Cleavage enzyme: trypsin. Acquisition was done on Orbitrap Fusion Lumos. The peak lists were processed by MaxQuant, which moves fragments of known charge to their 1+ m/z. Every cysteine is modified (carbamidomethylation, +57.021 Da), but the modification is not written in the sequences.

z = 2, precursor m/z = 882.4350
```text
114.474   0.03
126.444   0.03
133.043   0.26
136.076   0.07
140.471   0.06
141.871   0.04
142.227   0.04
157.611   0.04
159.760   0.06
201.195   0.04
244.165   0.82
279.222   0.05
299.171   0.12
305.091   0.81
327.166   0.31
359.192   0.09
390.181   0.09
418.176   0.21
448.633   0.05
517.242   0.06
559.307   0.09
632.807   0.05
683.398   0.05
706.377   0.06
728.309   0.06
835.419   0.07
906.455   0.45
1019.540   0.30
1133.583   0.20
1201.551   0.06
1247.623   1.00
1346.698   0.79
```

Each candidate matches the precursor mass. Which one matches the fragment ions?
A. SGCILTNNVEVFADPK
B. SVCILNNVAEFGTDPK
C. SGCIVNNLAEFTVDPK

The answer is SGCIVNNLAEFTVDPK, option C.

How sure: confident, 99%
What each peak is:
y11	1247.62
y2	244.17
b3	305.09
y12	1346.70
y8	906.46
y9	1019.54
Imm-C(cam)	133.04
b4	418.18
y10	1133.58
int NLA	299.17
y5	559.31
y3	359.19
a4	390.18
y7	835.42
b7-17	728.31
y6	706.38
b5	517.24